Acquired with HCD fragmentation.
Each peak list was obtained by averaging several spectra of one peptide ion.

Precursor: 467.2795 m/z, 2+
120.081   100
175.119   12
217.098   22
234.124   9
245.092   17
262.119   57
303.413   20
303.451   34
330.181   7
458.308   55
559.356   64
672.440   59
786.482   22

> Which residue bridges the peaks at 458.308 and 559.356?
They sit 101.048 apart, and that matches threonine (T) (residue mass 101.048).

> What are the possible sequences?
FNLTGLLR - 0.99

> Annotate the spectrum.
y_1 at 175.119 | y_4 at 458.308 | y_5 at 559.356 | y_6 at 672.440 | y_7 at 786.482 | b_2 at 262.119 | b_2-NH3 at 245.092 | a_2 at 234.124 | F immonium at 120.081

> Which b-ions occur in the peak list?
b2.

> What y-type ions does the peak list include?
y1, y4, y5, y6 and y7.